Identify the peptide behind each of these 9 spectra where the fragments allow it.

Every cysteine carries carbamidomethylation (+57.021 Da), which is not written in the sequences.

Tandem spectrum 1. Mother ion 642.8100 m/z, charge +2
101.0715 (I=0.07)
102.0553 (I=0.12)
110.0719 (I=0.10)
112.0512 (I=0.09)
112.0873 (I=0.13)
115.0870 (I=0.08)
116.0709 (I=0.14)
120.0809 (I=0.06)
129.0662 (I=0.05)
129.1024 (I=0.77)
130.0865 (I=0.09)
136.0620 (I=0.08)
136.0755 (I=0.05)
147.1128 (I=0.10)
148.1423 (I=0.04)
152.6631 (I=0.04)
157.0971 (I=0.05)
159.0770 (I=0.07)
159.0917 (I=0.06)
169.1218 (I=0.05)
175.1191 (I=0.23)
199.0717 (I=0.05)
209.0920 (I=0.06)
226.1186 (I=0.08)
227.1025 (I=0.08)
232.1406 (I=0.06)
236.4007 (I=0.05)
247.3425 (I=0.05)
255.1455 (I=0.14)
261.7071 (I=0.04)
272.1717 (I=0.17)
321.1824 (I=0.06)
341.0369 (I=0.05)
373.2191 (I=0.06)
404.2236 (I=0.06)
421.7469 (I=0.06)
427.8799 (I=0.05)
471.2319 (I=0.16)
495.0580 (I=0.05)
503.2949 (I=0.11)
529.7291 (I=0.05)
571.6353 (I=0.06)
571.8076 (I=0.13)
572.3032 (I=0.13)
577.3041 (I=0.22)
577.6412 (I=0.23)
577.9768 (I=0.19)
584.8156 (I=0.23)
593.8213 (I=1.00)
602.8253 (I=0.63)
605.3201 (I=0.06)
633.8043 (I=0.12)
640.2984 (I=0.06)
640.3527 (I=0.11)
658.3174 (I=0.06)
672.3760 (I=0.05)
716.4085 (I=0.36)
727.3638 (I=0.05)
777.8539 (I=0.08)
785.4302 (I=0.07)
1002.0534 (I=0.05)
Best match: unknown

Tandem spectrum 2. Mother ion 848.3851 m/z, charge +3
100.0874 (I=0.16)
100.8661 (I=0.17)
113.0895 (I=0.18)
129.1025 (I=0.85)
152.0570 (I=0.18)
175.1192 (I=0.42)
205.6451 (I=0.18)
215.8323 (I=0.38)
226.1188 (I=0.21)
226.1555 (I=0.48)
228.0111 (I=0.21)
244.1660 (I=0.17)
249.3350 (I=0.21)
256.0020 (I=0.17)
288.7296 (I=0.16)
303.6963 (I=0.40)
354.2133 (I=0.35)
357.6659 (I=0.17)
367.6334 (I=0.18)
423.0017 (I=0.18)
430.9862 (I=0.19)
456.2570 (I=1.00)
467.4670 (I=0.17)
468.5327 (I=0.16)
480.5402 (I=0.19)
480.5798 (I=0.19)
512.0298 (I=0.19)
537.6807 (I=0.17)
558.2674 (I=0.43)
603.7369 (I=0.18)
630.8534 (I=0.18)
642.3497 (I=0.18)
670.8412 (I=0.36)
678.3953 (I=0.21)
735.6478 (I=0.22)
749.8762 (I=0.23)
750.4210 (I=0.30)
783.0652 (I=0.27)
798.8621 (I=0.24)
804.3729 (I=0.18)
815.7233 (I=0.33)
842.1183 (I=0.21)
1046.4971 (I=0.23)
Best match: unidentified

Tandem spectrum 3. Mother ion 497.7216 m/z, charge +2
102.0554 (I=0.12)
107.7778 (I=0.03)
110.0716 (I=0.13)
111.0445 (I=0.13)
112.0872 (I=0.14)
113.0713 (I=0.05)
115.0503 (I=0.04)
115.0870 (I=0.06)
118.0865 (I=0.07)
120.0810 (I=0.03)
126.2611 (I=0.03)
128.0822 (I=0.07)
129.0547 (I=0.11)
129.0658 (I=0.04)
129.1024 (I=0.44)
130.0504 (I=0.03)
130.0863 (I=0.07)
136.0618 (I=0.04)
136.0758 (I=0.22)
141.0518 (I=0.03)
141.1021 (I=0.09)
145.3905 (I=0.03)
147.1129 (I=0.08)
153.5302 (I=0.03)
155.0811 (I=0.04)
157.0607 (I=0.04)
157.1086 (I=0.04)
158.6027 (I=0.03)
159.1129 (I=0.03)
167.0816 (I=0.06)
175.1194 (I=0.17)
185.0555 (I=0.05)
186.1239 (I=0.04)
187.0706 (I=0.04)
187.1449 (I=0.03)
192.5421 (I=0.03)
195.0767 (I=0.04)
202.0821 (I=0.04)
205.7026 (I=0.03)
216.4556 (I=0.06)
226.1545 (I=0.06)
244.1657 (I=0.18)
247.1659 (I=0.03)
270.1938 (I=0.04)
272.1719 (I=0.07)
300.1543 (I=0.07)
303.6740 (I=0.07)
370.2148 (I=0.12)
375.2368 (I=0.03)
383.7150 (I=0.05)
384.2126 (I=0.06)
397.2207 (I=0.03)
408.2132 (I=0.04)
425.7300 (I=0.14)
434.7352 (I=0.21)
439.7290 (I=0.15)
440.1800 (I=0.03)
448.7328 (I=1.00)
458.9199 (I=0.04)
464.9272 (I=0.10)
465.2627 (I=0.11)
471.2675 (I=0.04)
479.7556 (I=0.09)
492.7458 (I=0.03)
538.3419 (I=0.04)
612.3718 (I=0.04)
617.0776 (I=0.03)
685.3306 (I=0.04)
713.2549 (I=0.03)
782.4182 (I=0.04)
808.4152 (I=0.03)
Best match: unidentified

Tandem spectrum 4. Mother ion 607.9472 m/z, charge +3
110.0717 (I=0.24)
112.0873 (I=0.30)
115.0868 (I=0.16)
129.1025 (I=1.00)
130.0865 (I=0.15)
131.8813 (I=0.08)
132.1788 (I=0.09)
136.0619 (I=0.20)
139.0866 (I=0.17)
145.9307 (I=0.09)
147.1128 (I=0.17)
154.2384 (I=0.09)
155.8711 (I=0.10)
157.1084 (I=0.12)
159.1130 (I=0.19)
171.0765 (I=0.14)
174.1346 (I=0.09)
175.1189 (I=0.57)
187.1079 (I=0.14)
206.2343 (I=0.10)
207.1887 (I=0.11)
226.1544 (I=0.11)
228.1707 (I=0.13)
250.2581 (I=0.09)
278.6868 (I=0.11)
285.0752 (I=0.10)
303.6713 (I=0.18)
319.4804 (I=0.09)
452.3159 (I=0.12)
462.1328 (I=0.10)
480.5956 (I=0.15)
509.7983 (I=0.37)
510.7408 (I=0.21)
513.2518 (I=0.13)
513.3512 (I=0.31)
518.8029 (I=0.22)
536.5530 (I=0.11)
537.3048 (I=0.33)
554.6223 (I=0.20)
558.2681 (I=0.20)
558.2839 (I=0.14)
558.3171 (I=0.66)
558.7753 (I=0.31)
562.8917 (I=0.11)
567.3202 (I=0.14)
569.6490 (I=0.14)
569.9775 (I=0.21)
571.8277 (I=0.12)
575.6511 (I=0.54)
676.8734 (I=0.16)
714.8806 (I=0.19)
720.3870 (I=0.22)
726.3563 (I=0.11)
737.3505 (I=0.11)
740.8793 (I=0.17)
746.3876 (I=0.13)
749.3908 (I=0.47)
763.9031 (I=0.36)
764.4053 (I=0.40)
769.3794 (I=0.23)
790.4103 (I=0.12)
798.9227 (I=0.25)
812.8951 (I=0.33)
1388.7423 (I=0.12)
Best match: no reliable match

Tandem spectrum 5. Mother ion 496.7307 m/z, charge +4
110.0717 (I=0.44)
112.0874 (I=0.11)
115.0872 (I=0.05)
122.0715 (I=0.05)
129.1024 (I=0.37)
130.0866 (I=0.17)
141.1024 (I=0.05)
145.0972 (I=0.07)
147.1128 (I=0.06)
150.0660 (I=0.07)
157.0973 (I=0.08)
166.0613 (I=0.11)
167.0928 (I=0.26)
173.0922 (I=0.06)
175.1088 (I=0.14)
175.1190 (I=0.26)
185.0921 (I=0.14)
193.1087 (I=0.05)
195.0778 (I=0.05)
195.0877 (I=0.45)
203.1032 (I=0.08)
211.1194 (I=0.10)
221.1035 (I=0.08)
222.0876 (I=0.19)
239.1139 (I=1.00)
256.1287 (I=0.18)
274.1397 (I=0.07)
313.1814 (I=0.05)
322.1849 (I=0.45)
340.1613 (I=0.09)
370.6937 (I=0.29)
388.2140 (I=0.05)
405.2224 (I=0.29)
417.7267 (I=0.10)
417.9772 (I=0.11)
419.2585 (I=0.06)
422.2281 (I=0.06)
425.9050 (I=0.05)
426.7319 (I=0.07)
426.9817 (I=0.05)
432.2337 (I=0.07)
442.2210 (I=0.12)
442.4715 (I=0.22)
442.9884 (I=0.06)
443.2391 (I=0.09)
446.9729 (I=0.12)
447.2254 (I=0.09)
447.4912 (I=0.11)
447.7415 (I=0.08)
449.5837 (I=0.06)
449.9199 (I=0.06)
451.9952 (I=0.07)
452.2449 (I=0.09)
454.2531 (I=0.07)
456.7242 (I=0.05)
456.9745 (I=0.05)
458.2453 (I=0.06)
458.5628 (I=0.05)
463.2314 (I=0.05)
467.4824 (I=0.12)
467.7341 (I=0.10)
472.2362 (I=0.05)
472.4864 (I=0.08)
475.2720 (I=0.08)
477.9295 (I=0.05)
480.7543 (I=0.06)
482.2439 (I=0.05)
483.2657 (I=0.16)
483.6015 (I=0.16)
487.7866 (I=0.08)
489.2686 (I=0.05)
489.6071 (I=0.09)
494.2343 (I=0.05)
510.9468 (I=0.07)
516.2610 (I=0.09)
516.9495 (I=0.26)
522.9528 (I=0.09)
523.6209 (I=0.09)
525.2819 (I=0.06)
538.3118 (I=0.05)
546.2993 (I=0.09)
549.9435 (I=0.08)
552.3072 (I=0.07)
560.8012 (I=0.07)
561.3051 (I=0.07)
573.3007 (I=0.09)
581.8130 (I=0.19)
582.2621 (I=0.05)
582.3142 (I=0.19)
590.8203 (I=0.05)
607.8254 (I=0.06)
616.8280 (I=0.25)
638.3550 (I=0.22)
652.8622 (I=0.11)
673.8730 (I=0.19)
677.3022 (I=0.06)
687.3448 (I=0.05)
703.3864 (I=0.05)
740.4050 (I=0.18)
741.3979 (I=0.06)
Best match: unknown

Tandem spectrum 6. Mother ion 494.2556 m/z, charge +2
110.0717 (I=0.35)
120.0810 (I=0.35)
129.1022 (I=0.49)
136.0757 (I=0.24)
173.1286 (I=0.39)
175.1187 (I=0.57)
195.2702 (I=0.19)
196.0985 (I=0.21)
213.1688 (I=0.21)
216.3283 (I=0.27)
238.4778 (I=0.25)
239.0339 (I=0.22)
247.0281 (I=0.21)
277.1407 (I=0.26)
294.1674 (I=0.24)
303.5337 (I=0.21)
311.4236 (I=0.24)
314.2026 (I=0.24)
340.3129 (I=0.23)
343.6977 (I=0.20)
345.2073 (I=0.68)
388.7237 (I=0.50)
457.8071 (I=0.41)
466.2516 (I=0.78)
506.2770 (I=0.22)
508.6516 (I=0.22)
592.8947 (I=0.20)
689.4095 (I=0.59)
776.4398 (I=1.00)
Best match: unassigned

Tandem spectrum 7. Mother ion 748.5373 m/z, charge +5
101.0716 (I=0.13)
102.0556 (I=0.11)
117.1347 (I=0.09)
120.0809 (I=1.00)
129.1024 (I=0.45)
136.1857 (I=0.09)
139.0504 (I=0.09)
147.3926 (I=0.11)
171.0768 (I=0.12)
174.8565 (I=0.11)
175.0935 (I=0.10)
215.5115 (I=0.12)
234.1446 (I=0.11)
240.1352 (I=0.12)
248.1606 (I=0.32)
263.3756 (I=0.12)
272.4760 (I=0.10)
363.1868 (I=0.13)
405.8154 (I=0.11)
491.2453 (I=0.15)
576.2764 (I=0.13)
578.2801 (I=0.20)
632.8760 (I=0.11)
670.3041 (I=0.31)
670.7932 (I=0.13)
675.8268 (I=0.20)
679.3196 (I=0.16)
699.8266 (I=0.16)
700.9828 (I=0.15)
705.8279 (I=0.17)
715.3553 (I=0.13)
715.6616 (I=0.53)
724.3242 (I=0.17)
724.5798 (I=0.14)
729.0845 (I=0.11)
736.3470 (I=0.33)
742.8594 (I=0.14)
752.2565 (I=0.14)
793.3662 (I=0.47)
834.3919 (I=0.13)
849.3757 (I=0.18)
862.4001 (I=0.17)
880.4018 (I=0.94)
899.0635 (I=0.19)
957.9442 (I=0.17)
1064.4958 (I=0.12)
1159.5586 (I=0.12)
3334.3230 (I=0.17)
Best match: none found

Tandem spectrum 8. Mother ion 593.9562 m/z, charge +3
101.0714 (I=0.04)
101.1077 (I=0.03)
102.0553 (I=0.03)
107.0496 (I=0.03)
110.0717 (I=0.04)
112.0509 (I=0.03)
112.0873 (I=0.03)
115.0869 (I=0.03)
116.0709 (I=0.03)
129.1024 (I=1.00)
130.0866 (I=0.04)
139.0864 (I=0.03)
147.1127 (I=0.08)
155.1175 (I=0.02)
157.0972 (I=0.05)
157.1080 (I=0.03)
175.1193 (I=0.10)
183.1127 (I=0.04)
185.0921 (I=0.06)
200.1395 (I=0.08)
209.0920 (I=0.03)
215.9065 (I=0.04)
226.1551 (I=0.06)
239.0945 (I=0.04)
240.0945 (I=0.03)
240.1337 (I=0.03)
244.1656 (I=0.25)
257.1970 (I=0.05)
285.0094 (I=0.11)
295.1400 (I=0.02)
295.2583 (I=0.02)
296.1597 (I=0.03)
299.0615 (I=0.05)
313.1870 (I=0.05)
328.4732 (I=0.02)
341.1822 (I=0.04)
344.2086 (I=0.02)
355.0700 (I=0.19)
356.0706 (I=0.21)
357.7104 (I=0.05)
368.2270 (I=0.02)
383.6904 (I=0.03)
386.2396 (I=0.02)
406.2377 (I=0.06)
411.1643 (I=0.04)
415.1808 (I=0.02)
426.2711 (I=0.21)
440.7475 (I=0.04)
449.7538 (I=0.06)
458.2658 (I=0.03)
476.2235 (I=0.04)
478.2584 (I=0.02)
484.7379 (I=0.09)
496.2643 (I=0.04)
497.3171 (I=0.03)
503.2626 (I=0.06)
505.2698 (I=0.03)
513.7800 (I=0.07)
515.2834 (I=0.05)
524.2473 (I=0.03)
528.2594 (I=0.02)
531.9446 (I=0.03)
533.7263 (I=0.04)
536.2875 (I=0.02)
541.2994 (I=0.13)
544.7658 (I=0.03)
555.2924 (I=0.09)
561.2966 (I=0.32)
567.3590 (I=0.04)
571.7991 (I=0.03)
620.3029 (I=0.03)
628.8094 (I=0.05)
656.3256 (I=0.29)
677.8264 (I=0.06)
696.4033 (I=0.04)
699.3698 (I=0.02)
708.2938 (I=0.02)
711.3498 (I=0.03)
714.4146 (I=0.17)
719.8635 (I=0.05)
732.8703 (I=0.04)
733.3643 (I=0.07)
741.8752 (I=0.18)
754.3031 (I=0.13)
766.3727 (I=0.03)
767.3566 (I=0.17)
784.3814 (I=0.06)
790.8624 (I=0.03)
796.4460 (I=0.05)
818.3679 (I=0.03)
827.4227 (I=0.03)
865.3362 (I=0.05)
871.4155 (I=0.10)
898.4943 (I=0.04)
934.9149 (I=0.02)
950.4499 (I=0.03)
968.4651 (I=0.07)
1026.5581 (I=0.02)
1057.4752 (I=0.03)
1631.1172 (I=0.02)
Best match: no reliable match

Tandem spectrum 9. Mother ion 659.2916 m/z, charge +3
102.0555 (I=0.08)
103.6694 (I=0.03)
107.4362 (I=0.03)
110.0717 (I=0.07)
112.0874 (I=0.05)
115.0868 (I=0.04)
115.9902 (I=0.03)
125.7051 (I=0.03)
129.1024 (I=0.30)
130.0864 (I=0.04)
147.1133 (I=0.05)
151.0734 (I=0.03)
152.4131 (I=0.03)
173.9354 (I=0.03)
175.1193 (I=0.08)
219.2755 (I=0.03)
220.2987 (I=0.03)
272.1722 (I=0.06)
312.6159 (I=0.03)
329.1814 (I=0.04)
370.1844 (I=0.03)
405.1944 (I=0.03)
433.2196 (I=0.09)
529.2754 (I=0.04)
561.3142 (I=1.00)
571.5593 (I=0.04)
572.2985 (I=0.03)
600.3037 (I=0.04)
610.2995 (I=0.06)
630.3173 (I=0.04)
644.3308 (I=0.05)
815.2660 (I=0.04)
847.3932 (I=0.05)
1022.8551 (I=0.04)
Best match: none found

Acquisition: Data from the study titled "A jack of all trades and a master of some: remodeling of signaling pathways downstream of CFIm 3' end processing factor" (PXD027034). Species of origin: Homo sapiens. The instrument used was Q Exactive HF.